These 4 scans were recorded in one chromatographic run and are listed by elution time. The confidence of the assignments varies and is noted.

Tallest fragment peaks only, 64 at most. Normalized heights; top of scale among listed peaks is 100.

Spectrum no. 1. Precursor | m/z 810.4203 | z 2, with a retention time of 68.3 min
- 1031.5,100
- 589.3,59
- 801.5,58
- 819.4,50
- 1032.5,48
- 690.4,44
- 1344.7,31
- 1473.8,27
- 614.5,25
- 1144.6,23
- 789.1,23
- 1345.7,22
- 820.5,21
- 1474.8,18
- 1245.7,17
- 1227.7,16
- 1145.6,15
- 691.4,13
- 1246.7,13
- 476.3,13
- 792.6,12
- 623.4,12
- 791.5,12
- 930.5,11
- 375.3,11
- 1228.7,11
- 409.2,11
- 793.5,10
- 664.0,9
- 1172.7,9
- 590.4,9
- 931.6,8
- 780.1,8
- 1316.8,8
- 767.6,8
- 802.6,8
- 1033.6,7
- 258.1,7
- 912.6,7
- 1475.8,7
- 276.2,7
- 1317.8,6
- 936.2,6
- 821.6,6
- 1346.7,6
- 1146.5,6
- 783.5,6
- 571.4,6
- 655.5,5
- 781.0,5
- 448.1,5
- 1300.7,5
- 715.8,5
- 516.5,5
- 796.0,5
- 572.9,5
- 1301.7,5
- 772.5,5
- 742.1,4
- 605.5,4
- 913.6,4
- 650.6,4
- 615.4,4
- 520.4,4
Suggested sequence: (+57.02)-AYRLEEPDLTVEK
Probability: 0.60
Could also be: something else [0.40]
Neutral mass: 1618.826 Da
Identified fragments:
  276.2 y2
  375.3 y3
  476.3 y4
  589.3 y5
  930.5 y8
  1172.7 y10
  448.1 b3
  690.4 b5
  819.4 b6
  1031.5 b8
  1144.6 b9
  572.9 b9²⁺
  1245.7 b10
  623.4 b10²⁺
  1344.7 b11
  1473.8 b12
  258.1 y2-H2O
  571.4 y5-H2O
  783.5 y7-H2O
  912.6 y8-H2O
  1227.7 b10-H2O
  590.4 y5 iso1
  691.4 b5 iso1
  820.5 b6 iso1
  913.6 y8-H2O iso1
  931.6 y8 iso1
  1032.5 b8 iso1
  1145.6 b9 iso1
  1228.7 b10-H2O iso1
  1246.7 b10 iso1
  1345.7 b11 iso1

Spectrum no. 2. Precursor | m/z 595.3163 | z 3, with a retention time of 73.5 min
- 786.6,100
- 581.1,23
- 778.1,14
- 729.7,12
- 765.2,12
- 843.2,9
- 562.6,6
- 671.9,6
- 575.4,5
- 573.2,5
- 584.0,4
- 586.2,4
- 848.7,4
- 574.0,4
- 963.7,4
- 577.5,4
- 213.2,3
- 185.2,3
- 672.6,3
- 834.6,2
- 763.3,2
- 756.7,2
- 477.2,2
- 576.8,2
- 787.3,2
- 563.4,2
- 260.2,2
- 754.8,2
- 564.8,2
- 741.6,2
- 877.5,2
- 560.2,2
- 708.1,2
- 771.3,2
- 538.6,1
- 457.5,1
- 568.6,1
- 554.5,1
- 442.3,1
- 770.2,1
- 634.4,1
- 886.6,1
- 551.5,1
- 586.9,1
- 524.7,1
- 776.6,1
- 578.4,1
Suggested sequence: VLNDFAK(+43.01)NHEALEIK
Probability: 0.85
Could also be: something else [0.15]
Theoretical neutral mass: 1782.9264 Da; Mass error: +0.3 ppm; Intensity explained: 53%; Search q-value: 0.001; Protein's organism: Bacillus subtilis; Neutral mass: 1782.927 Da
Identified fragments:
  573.2 y5
  477.2 y8²⁺
  671.9 y11²⁺
  729.7 y12²⁺
  786.6 y13²⁺
  843.2 y14²⁺
  213.2 b2
  185.2 a2

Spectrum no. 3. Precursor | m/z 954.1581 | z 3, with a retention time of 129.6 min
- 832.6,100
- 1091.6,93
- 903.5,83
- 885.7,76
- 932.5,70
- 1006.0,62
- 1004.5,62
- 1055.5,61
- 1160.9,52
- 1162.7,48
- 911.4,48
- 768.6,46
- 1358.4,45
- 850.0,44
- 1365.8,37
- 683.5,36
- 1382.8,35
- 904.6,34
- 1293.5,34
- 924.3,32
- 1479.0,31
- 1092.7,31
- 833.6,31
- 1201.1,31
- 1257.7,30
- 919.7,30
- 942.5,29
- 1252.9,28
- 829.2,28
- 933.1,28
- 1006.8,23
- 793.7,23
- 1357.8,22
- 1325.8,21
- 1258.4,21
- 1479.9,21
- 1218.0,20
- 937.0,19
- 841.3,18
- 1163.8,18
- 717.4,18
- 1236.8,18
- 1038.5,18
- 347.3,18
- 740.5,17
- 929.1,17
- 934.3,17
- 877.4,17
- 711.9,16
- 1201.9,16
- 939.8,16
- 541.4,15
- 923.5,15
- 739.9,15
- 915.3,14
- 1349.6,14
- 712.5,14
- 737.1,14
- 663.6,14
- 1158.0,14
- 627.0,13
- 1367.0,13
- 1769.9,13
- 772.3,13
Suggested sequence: IISINPANK(+43.01)EEIIGYASTADQELAEK
Probability: 0.85
Could also be: something else [0.15]
Theoretical neutral mass: 2859.4502 Da; Mass error: +0.8 ppm; Intensity explained: 61%; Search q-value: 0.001; Protein's organism: Bacillus subtilis; Neutral mass: 2859.452 Da
Identified fragments:
  347.3 y3
  717.4 y6
  832.6 y7
  903.5 y8
  1004.5 y9
  1091.6 y10
  1162.7 y11
  1325.8 y12
  663.6 y12²⁺
  1382.8 y13
  1160.9 y21²⁺
  1218.0 y22²⁺
  541.4 b5
  1252.9 b11
  627.0 b11²⁺
  1365.8 b12
  683.5 b12²⁺
  1479.0 b13
  768.6 b14²⁺
  1769.9 b16
  885.7 b16²⁺
  929.1 b17²⁺
  1201.1 b22²⁺
  1257.7 b23²⁺
  1293.5 b24²⁺
  1357.8 b25²⁺
  841.3 b15-H2O²⁺
  850.0 b15²⁺ or y23³⁺
  833.6 y7 iso1
  904.6 y8 iso1
  1092.7 y10 iso1
  1163.8 y11 iso1
  1367.0 b12 iso1
  1479.9 b13 iso1

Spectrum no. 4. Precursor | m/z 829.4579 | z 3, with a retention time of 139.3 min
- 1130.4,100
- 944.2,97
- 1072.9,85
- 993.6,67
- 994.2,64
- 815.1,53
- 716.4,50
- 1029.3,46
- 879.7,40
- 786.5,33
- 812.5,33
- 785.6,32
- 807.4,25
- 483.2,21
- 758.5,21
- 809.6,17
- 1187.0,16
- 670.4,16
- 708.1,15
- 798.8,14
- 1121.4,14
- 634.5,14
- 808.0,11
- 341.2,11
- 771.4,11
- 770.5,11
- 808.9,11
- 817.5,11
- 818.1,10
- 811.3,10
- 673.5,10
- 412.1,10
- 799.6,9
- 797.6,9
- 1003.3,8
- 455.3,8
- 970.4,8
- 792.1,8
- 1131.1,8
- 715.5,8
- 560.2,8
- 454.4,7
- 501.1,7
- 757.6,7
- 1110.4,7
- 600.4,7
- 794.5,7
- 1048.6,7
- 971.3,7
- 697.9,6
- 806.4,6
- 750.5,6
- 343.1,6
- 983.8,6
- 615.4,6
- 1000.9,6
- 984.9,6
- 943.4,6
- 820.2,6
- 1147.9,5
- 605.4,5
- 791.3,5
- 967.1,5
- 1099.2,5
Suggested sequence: (+43.01)-AIDSAVEELTFIAGQKPVVTRAK
Probability: 0.80
Could also be: something else [0.20]
Neutral mass: 2485.352 Da
Identified fragments:
  673.5 y6
  770.5 y7
  634.5 y12²⁺
  708.1 y13²⁺
  758.5 y14²⁺
  815.1 y15²⁺
  879.7 y16²⁺
  944.2 y17²⁺
  993.6 y18²⁺
  1029.3 y19²⁺
  1072.9 y20²⁺
  715.5 y20³⁺
  1130.4 y21²⁺
  1187.0 y22²⁺
  343.1 b3
  501.1 b5
  600.4 b6
  1121.4 y21-H2O²⁺
  412.1 b4-H2O
  483.2 b5-H2O

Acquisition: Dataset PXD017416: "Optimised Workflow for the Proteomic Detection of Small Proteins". The sample was taken from Bacillus subtilis subsp. subtilis str. 168. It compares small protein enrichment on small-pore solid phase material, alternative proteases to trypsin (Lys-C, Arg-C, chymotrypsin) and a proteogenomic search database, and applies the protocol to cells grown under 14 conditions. Sample details: strain: 168 trp+; material: cells; extract: Lys-C digest; method: LTQ Orbitrap Elite, CID. The digesting enzyme was trypsin. Fragmentation mode: CID. The fragment scans are low resolution (about ±0.5 m/z).